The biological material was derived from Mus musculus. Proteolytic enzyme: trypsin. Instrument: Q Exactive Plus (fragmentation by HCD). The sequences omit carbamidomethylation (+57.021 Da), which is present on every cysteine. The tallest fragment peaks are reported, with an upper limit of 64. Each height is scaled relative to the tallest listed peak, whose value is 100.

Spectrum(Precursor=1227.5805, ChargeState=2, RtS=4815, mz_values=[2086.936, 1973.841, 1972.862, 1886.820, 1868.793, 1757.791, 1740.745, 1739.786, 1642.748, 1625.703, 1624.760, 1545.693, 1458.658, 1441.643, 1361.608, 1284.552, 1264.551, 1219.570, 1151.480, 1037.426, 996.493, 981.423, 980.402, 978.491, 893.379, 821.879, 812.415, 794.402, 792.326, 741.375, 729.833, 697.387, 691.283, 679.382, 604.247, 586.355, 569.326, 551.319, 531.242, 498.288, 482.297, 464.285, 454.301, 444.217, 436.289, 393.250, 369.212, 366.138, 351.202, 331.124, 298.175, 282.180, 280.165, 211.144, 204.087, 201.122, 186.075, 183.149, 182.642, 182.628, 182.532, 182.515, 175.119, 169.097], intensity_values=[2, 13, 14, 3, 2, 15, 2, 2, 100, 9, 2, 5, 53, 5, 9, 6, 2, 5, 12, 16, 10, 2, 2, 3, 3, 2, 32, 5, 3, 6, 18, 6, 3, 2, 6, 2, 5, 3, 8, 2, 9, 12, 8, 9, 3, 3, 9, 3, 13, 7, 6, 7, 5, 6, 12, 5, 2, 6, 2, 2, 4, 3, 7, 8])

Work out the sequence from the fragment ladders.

The precursor appears at m/z 1227.5805 with charge 2+; its neutral mass is 2453.146 Da.

From the C-terminus, the y series, with water plus one proton (19.018) as its origin:
y1 175.119: +156.101 = R
y? 444.217: +269.098 = a gap (residues unknown)
y? 604.247: +160.030 = C(+57.02)
y? 691.283: +87.036 = S
y? 792.326: +101.043 = T
y? 893.379: +101.053 = T
y? 980.402: +87.023 = S
y? 1037.426: +57.024 = G
y? 1151.480: +114.054 = N
y? 1264.551: +113.071 = L/I
y? 1361.608: +97.057 = P
y? 1458.658: +97.050 = P
y? 1545.693: +87.035 = S
y? 1642.748: +97.055 = P
y? 1757.791: +115.043 = D
MH+ exceeds the last y ion by 696.36, corresponding to a gap (residues unknown)

b series read N-terminus first; origin at a proton (1.007):
b2 169.097: +168.090 = perhaps A + P (order unknown)
b3 282.180: +113.083 = L/I
b4 369.212: +87.032 = S
b5 482.297: +113.085 = L/I
b6 569.326: +87.029 = S
b7 697.387: +128.061 = Q
b8 812.415: +115.028 = D
b10 996.493: +184.078 = perhaps P + S (order unknown)

These steps get as far as (168.090 Da)LSLSQDPSPPLNGSTTSC(269.098 Da)R, leaving the gaps open. Mass does not tell L from I, so L stands for either.

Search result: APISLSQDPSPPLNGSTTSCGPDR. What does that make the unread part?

168.090: AP, 168.090 by calculation
269.098: GPD, 269.101 by calculation
Peptide mass: 2453.149 Da (calculated).

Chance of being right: 0.99
Fragment matches: 1642.748 [y16], 1458.658 [y14], 812.415 [b8], 729.833 [y14^2], 1037.426 [y10], 1757.791 [y17], 1972.862 [y19], 351.202 [b4-18], 464.285 [b5-18], 1151.480 [y11], 996.493 [b10], 369.212 [b4], 1361.608 [y13], 1625.703 [y16-17], 482.297 [b5], 444.217 [y4], 454.301 [a5], 169.097 [b2], 282.180 [b3], 175.119 [y1], 331.124 [SQD internal], 183.149 [PI-28 internal], 697.387 [b7], 298.175 [PIS internal], 604.247 [y5], 211.144 [PI internal], 1441.643 [y14-17], 1545.693 [y15], 280.165 [PIS-18 internal], 794.402 [b8-18], 569.326 [b6], 201.122 [IS internal], 691.283 [y6], 792.326 [y7], 551.319 [b6-18], 978.491 [b10-18], 893.379 [y8], 980.402 [y9], 1739.786 [y17-18], 821.879 [y16^2], 1264.551 [y12], 679.382 [b7-18], 1868.793 [y18-17], 1740.745 [y17-17], 498.288 [PISLS internal], 1624.760 [y16-18]